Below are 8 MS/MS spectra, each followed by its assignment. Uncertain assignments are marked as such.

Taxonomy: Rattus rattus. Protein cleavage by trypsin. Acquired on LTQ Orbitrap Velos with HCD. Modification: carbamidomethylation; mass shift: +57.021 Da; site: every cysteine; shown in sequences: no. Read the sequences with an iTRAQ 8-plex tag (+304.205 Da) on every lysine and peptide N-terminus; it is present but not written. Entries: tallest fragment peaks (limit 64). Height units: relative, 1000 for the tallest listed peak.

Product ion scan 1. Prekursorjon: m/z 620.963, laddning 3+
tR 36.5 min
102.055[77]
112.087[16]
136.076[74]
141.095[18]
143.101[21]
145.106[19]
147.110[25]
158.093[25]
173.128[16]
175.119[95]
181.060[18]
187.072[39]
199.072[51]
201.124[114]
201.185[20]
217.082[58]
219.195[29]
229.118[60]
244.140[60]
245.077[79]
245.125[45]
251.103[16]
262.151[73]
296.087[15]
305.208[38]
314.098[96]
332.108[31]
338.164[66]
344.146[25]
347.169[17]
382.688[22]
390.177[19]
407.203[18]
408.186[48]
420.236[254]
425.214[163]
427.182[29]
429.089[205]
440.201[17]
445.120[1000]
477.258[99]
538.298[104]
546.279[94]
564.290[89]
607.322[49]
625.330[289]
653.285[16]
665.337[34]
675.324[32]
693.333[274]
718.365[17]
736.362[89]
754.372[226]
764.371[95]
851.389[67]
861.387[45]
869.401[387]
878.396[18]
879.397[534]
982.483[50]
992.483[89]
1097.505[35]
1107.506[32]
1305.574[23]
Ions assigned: 175.119 is y1 +R | 262.151 is y2 +S | 425.214 is y3 +Y | 538.298 is y4 +L | 625.330 is y5 +S | 754.372 is y6 +E | 869.401 is y7 +D | 982.483 is y8 +I | 1097.505 is y9 +D | 420.236 is b1 +N(deam) | 477.258 is b2 +G | 564.290 is b3 +S | 693.333 is b4 +E | 764.371 is b5 +A | 879.397 is b6 +D | 992.483 is b7 +I | 1107.506 is b8 +D | 158.093 is y1-NH3 | 244.140 is y2-H2O | 245.125 is y2-NH3 | 407.203 is y3-H2O | 408.186 is y3-NH3 | 607.322 is y5-H2O | 736.362 is y6-H2O | 851.389 is y7-H2O | 546.279 is b3-H2O | 675.324 is b4-H2O | 861.387 is b6-H2O | 1305.574 is b10-H2O | 665.337 is a4 | 173.128 is SL-CO internal | 187.072 is AD internal | 199.072 is SE-H2O internal | 201.124 is SL internal | 217.082 is SE internal | 229.118 is DI internal | 245.077 is DE internal | 251.103 is YS internal | 314.098 is DES-H2O internal | 332.108 is DES internal | 344.146 is DID internal | 102.055 is imm E | 112.087 is imm R-NH3 | 136.076 is imm Y | 305.208 is whole tag
Best hit: N(deam)GSEADIDESLYSR (secure, 99%)
Theoretical neutral mass: 1859.8692 Da; Observed mass: 1859.867 Da

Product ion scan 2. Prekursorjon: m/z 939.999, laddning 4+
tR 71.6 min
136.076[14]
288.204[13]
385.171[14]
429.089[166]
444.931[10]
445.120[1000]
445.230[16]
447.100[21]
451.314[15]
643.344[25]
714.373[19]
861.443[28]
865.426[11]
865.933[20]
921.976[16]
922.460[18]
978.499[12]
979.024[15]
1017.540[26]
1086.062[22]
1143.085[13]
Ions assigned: 288.204 is y2 +LR | 643.344 is y5 +PEE | 714.373 is y6 +A | 861.443 is y7 +F | 1017.540 is y9 +GV | 865.426 is b12++ | 921.976 is b13++ +L | 978.499 is b14++ +I | 1086.062 is b17++ +TGG | 865.933 is b12++ M+1
Best hit: VW(diox)NPAFDVTPHELITGGIITELGVFAPEELR (outside chance, 30%)
Observed mass: 3755.967 Da

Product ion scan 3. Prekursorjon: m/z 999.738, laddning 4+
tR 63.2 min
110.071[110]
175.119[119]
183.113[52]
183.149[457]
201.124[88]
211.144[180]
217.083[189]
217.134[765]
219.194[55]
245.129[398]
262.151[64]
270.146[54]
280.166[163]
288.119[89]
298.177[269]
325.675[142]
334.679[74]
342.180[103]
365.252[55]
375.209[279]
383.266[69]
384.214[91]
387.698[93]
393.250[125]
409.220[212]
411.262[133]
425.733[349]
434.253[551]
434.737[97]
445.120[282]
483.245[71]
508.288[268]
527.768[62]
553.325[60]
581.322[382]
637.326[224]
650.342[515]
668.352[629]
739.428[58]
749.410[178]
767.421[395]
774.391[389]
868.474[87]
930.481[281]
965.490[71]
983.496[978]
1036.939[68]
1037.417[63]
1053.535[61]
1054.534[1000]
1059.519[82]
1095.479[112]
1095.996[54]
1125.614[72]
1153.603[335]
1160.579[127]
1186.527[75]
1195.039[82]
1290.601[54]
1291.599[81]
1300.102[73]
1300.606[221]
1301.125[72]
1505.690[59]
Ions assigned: 175.119 is y1 +R | 262.151 is y2 +S | 409.220 is y3 +F | 508.288 is y4 +V | 637.326 is y5 +E | 774.391 is y6 +H | 387.698 is y6++ | 930.481 is y8 +GV | 1059.519 is y9 +E | 1160.579 is y10 +T | 1505.690 is y13 +SEE | 1195.039 is y20++ | 1300.102 is y22++ +PI | 434.253 is b1 +E | 581.322 is b2 +F | 668.352 is b3 +S | 767.421 is b4 +V | 868.474 is b5 +T | 983.496 is b6 +D | 1054.534 is b7 +A | 1153.603 is b8 +V | 245.129 is y2-NH3 | 1036.939 is y17-NH3++ | 1186.527 is y20-NH3++ | 1291.599 is y22-NH3++ | 650.342 is b3-H2O | 749.410 is b4-H2O | 965.490 is b6-H2O | 553.325 is a2 | 739.428 is a4 | 1125.614 is a8 | 183.113 is VT-H2O internal | 183.149 is PI-CO internal | 201.124 is VT internal | 211.144 is PI internal | 217.083 is TD internal | 280.166 is PIS-H2O internal | 288.119 is TDA internal | 298.177 is PIS internal | 342.180 is PFP internal | 411.262 is PISL internal | 110.071 is imm H | 1300.606 is y22++ M+1 | 1301.125 is y22++ M+2
Best hit: EFSVTDAVPFPISLVW(diox)NHDSEETEGVHEVFSR (favoured, 75%)
Observed mass: 3994.923 Da

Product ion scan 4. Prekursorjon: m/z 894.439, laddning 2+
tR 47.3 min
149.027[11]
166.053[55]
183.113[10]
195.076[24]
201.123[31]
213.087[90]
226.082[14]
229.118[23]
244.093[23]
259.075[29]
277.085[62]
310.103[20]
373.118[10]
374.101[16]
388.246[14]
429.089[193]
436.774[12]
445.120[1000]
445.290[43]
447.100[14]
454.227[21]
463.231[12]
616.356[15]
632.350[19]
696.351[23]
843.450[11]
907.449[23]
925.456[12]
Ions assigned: 166.053 is y1 +M(ox) | 696.351 is b3 +M(diox)LD | 925.456 is b5 +QT | 277.085 is y2-H2O | 907.449 is b5-H2O
Best hit: M(diox)LDQTLLDLNEM(ox) (uncertain, 40%)
Observed mass: 1786.863 Da

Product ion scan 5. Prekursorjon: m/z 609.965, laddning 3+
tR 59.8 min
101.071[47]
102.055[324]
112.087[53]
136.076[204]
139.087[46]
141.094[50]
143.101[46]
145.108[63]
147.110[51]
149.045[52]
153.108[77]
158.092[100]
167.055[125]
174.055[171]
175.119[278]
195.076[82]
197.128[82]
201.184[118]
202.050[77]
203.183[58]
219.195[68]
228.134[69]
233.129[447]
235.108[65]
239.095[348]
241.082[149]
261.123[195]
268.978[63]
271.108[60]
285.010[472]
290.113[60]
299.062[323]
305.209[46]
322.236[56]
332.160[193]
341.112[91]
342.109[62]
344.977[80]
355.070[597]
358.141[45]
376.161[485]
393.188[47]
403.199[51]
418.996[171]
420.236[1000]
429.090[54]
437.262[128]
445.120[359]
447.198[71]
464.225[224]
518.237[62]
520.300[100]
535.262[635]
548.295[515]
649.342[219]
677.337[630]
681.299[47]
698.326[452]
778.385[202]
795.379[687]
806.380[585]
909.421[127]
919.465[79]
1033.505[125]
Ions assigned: 175.119 is y1 +R | 393.188 is y2 +W(diox) | 464.225 is y3 +A | 535.262 is y4 +A | 698.326 is y5 +Y | 795.379 is y6 +P | 909.421 is y7 +N | 420.236 is b1 +D | 548.295 is b2 +Q | 677.337 is b3 +E | 806.380 is b4 +E | 919.465 is b5 +L | 1033.505 is b6 +N | 158.092 is y1-NH3 | 376.161 is y2-NH3 | 447.198 is y3-NH3 | 518.237 is y4-NH3 | 681.299 is y5-NH3 | 520.300 is a2 | 649.342 is a3 | 778.385 is a4 | 228.134 is LN internal | 233.129 is PY-CO internal | 235.108 is YA internal | 261.123 is PY internal | 290.113 is AW(diox) internal | 332.160 is PYA internal | 403.199 is PYAA internal | 101.071 is imm Q | 102.055 is imm E | 112.087 is imm R-NH3 | 136.076 is imm Y | 305.209 is whole tag
Best hit: DQEELNPYAAW(diox)R (probable, 90%)
Theoretical neutral mass: 1826.8742 Da; Observed mass: 1826.873 Da

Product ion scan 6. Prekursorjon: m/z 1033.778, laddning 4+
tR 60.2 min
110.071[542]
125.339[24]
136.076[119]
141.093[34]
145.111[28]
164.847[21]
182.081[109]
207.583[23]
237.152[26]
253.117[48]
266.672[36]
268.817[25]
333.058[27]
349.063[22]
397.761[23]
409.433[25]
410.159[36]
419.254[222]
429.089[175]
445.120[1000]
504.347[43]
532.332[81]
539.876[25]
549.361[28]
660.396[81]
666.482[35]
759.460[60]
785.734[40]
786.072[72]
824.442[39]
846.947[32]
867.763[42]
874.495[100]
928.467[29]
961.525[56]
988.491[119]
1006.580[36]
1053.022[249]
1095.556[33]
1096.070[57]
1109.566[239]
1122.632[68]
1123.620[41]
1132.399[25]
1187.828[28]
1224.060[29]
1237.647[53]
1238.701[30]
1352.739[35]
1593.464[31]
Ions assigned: 182.081 is y1 +Y | 253.117 is y2 +A | 1122.632 is y10 | 1237.647 is y11 +D | 419.254 is b1 +N | 532.332 is b2 +I | 660.396 is b3 +Q | 759.460 is b4 +V | 874.495 is b5 +D | 961.525 is b6 +S | 846.947 is b12++ | 988.491 is b15++ +APD | 1053.022 is b16++ +E | 1109.566 is b17++ +L | 785.734 is b18+++ +H | 504.347 is a2 | 110.071 is imm H | 136.076 is imm Y | 786.072 is b18+++ M+1 | 1123.620 is y10 M+1
Best hit: NIQVDSPYDISRAPDELHYTYLDTFGRPVIVAY (probable, 90%)
Theoretical neutral mass: 4131.0896 Da; Observed mass: 4131.083 Da; Cleavage: one end was not made by the enzyme

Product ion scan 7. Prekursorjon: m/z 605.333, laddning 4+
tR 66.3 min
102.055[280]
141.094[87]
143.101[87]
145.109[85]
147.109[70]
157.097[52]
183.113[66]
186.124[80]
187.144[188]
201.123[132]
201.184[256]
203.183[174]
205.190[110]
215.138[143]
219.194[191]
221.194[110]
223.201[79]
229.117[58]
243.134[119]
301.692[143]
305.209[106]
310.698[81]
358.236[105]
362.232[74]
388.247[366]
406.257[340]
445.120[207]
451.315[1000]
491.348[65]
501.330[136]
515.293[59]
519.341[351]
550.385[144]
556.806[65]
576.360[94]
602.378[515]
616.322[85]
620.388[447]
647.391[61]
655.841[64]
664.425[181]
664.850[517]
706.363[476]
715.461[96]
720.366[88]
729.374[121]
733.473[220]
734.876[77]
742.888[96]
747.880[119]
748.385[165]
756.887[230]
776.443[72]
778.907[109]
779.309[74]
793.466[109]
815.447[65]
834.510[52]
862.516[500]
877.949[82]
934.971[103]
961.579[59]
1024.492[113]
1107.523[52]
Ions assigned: 451.315 is y1 +K | 550.385 is y2 +V | 664.425 is y3 +N | 793.466 is y4 +E | 616.322 is y8++ | 664.850 is y9++ +P | 729.374 is y10++ +E | 778.907 is y11++ +V | 406.257 is b1 +T | 519.341 is b2 +I | 620.388 is b3 +T | 733.473 is b4 +L | 862.516 is b5 +E | 961.579 is b6 +V | 647.391 is y3-NH3 | 776.443 is y4-NH3 | 655.841 is y9-H2O++ | 720.366 is y10-H2O++ | 501.330 is b2-H2O | 602.378 is b3-H2O | 715.461 is b4-H2O | 491.348 is a2 | 834.510 is a5 | 187.144 is IT-CO internal | 201.123 is EV-CO internal | 215.138 is IT internal | 229.117 is EV internal | 243.134 is LE internal | 102.055 is imm E | 305.209 is whole tag
Best hit: TITLEVEPSDTIENVK + a sodium ion in place of a proton (+21.982 Da) (site open) (probable, 90%)
Observed mass: 2417.303 Da

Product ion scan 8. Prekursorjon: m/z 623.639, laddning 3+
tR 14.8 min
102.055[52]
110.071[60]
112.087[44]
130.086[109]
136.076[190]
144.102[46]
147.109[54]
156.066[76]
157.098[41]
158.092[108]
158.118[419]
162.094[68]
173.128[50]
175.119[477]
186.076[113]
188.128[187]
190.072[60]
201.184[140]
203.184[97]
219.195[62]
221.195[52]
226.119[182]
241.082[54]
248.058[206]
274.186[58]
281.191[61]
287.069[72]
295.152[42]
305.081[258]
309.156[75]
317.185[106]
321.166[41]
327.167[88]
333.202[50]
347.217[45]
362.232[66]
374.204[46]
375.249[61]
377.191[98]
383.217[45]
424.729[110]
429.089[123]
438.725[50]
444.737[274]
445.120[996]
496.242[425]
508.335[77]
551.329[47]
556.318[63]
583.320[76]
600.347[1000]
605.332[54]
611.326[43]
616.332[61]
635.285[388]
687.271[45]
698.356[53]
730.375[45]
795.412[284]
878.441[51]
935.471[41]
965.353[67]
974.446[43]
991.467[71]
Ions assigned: 175.119 is y1 +R | 274.186 is y2 +V | 600.347 is y5 +PQT | 878.441 is y7 +YD | 362.232 is b1 +G | 317.185 is b3++ +RD | 374.204 is b4++ +N | 438.725 is b5++ +E | 991.467 is b6 +D | 496.242 is b6++ | 635.285 is b8++ +YD | 158.092 is y1-NH3 | 583.320 is y5-NH3 | 698.356 is y6-NH3 | 616.332 is b3-NH3 | 730.375 is b4-NH3 | 974.446 is b6-NH3 | 226.119 is PQ internal | 309.156 is PQT-H2O internal | 327.167 is PQT internal | 102.055 is imm E | 112.087 is imm R-NH3 | 136.076 is imm Y
Best hit: GRDNEDYDPQTVR (secure, 99%)
Theoretical neutral mass: 1867.8967 Da; Observed mass: 1867.895 Da; Cleavage: one end was not made by the enzyme